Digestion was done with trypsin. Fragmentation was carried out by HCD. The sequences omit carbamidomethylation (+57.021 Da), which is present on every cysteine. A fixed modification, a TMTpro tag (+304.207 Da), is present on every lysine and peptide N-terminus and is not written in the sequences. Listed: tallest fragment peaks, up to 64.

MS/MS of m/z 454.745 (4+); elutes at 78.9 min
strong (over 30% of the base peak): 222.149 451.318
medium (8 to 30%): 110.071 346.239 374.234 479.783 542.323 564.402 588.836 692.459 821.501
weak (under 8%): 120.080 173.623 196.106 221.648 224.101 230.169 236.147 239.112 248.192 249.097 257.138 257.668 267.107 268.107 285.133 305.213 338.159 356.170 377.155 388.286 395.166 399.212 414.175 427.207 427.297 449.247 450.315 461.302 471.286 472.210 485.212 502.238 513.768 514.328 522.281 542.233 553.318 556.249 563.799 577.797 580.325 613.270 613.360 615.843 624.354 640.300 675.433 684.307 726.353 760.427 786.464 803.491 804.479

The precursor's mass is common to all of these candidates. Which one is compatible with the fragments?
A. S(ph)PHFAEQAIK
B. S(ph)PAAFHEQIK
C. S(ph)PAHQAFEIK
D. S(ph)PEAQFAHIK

Best fit: B

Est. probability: 99%
Peak annotations: 110.071: Imm-H | 120.080: Imm-F | 239.112: internal HE-28 | 249.097: internal HE-18 | 257.138: internal FH-28 | 267.107: internal HE | 285.133: internal FH | 305.213: cleaved tag | 356.170: internal AFH | 377.155: internal HEQ-18 | 395.166: internal HEQ | 414.175: internal FHE | 427.207: internal AAFH | 449.247: b6-98^2 | 451.318: y1 | 471.286: b2-98 | 472.210: b1 | 479.783: y5^2 | 485.212: internal AFHE | 513.768: b7-98^2 | 542.233: internal FHEQ | 542.323: b3-98 | 553.318: y6^2 | 564.402: y2 | 577.797: b8-98^2 | 580.325: y7-17^2 | 588.836: y7^2 | 613.360: b4-98 | 615.843: y8-17^2 | 624.354: y8^2 | 640.300: b3 | 675.433: y3-17 | 692.459: y3 | 760.427: b5-98 | 803.491: y4-18 | 804.479: y4-17 | 821.501: y4